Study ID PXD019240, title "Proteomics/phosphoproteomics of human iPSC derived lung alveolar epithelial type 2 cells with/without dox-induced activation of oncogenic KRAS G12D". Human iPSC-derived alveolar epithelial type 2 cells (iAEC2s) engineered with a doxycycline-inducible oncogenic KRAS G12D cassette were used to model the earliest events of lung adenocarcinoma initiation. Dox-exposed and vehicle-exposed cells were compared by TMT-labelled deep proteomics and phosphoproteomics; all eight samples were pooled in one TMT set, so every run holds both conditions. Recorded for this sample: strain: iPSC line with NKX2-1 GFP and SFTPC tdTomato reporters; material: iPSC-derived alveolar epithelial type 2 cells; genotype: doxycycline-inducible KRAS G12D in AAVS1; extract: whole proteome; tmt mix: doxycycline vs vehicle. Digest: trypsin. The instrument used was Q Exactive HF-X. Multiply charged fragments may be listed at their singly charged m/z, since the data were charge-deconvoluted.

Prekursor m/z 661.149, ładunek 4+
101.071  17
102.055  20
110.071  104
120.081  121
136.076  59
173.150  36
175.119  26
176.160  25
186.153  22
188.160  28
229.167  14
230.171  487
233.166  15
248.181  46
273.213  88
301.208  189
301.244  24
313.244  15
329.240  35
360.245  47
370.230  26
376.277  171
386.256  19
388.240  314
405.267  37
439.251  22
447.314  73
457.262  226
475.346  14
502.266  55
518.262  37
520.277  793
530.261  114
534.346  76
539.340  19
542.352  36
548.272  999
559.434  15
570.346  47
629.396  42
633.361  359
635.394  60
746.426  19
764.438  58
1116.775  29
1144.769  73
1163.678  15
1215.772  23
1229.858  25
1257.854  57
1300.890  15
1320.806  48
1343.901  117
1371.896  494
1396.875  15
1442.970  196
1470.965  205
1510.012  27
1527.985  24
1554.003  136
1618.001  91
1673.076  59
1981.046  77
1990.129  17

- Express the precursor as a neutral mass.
  (m/z − 1.00728) × 4 = 2640.567 Da.

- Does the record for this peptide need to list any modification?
  Yes, the peptide bears a TMT 6/10/11-plex tag on the N-terminus, a TMT 6/10/11-plex tag on K1, a TMT 6/10/11-plex tag on K3, oxidation on M8 and a TMT 6/10/11-plex tag on K15.

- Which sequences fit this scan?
  (tmt)-K(tmt)AK(tmt)ELNVM(ox)FIETSAK(tmt)
Reliability: 98%
Alternatives: none found

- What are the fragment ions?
  102.055: imm. E, 120.081: imm. F, 230.171: intact tag, 376.277: y1, 447.314: y2, 534.346: y3, 559.434: a1, 635.394: y4, 746.426: y5-H2O, 764.438: y5, 1116.775: a4, 1144.769: b4, 1229.858: a5, 1257.854: b5, 1343.901: a6, 1371.896: b6, 1442.970: a7, 1470.965: b7, 1554.003: b8-CH4SO, 1618.001: b8

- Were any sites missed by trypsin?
  2, located after K1 and K3.

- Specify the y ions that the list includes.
  y1, y2, y3, y4 and y5.

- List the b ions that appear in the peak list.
  b4, b5, b6, b7 and b8.